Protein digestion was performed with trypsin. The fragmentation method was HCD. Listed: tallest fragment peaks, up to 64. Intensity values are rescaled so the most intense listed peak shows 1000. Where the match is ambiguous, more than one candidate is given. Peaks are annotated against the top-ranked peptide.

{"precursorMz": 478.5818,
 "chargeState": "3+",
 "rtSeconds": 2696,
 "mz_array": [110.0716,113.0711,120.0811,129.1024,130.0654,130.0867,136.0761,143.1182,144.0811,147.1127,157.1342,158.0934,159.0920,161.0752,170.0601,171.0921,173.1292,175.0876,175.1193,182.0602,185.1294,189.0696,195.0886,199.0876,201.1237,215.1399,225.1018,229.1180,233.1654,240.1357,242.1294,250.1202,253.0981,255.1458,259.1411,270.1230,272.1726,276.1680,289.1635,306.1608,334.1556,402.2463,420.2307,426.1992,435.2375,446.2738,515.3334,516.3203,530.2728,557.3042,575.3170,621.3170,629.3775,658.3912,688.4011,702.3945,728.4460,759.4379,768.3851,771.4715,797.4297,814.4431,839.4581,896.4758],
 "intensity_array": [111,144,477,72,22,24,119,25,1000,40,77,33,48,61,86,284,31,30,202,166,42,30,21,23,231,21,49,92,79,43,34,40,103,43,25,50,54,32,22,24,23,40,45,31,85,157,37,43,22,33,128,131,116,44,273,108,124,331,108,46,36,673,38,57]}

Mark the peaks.
imm(F) 120.0811, y1 175.1193, imm(Y) 136.0761, imm(H) 110.0716, y5 702.3945, a2 233.1654, y7 896.4758, imm(W) 159.0920, y6^2 420.2307, y4 516.3203, y6 839.4581, y1-NH3 158.0934, y8^2 530.2728

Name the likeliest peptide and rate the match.
1. LFNYGHWEVLR 0.99

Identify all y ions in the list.
y1, y4, y5, y6, y7 and y8.